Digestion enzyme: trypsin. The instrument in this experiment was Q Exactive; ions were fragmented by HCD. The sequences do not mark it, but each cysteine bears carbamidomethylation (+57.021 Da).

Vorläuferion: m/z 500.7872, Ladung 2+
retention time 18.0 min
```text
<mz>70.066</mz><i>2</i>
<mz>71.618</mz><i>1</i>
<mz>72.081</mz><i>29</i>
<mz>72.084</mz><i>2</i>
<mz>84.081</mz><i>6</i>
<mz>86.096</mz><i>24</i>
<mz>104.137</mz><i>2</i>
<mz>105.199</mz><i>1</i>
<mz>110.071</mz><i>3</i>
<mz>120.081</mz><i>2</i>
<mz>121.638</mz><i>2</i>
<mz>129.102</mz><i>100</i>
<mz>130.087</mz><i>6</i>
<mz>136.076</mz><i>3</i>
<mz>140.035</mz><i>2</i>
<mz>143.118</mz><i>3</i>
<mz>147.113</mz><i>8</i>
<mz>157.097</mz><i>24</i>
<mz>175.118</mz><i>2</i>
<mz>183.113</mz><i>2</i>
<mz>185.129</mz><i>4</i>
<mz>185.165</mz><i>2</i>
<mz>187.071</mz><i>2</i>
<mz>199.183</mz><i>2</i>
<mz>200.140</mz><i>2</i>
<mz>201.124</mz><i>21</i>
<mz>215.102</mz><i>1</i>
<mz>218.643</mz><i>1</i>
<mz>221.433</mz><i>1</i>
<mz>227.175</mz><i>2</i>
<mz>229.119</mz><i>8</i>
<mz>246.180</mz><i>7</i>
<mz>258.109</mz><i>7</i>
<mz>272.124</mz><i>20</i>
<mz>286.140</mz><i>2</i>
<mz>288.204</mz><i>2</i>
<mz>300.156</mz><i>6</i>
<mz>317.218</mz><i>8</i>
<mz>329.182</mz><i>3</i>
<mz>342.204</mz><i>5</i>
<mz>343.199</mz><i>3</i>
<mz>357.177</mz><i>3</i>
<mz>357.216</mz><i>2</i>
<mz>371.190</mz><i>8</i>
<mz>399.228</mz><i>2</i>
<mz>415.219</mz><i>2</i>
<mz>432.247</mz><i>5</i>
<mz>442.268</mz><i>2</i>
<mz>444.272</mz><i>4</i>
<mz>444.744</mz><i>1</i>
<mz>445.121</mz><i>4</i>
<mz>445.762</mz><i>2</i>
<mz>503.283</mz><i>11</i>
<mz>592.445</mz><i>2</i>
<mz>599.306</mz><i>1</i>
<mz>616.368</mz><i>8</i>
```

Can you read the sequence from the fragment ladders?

Charge 2+ and m/z 500.7872 put the neutral mass of the precursor at 999.560 Da.

y series, C-terminal residue first, counted from water plus a proton (19.018):
y1 147.113: +128.095 = K
y2 246.180: +99.067 = V
y3 317.218: +71.038 = A
y4 432.247: +115.029 = D
y5 503.283: +71.036 = A
y6 616.368: +113.085 = L/I
Subtract the last y ion from the whole peptide (MH+): 384.20 = a gap, not read here

Series: b; read from: N-terminus; start: a proton (1.007):
b 157.097: +156.090 = perhaps R, or G + V (order unknown)
b 272.124: +115.027 = D

Between the cleavages of b 272.124 and y 616.368, by the precursor mass: 113.08 = L/I

Result: [gap 156.090]DLLADAVK, incomplete where a mass is shown. Any L could be I.

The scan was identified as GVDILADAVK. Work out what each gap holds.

GV accounts for the 156.090 gap (calc. 156.090).
Whole peptide: calculated 999.560 Da, measured 999.560.

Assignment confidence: secure
Assignments:
- y1, 147.113
- y2, 246.180
- y3, 317.218
- y4, 432.247
- y5, 503.283
- y6, 616.368
- b2, 157.097
- b3, 272.124
- y1-NH3, 130.087
- y4-NH3, 415.219
- a2, 129.102
- int. LA, 185.129
- int. AD, 187.071
- int. DI-CO, 201.124
- int. VD, 215.102
- int. IL, 227.175
- int. DI, 229.119
- int. ADA, 258.109
- int. DAV, 286.140
- int. LAD, 300.156
- int. DIL, 342.204
- int. ADAV, 357.177
- int. LADA, 371.190
- imm(V), 72.081
- imm(K-NH3), 84.081
- imm(L/I), 86.096